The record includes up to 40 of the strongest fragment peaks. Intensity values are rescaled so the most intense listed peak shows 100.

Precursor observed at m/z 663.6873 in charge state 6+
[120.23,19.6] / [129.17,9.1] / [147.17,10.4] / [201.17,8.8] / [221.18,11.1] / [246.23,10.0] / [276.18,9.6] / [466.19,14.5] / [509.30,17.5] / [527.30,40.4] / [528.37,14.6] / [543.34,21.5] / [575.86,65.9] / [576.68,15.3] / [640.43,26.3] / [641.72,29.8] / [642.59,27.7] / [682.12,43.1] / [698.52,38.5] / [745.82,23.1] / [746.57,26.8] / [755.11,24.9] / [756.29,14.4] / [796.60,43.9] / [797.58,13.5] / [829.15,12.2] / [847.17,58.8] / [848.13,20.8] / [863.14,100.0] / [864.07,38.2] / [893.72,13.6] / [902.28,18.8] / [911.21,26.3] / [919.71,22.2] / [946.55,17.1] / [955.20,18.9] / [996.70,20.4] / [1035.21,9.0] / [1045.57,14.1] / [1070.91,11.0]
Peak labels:
147.17  y(1) +K
246.23  y(2) +V
946.55  y(9)
1045.57  y(10) +V
682.12  y(13)²⁺ +GFI
847.17  y(16)²⁺ +TTQ
911.21  y(17)²⁺ +Q
1035.21  y(19)²⁺ +TF
1070.91  y(20)²⁺ +A
527.30  b(5)
640.43  b(6) +L
641.72  b(12)²⁺
698.52  b(13)²⁺ +I
755.11  b(14)²⁺ +I
863.14  b(16)²⁺ +TD
919.71  b(17)²⁺ +I
955.20  b(18)²⁺ +A
509.30  b(5)-H2O
996.70  b(19)-H2O²⁺
129.17  a(1) or y(1)-H2O
120.23  imm(F)
528.37  b(5) M+1
Match: RGPESLPVGHHDIITDIATFQTTQGFIVTASRDGIVK
Reliability: almost certain
PTMs: none; Formula: C176H282N50O55; Mass error: -0.1 ppm; Bond coverage: 15 of 36; Species: Mus musculus; Observed mass: 3976.080 Da

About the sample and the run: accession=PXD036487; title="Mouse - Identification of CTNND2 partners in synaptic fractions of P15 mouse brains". Biological source: Mus musculus. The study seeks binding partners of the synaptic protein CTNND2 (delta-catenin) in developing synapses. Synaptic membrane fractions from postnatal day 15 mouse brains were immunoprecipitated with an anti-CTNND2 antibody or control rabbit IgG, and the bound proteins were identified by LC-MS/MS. The sample: strain: Swiss; material: brain synaptic membrane fraction; time: postnatal day 15. Peptides were produced with trypsin as the protease. Peptides were fragmented with HCD and the spectra were recorded on Orbitrap Fusion. Fragment masses are of low resolution, good to about 0.5 m/z.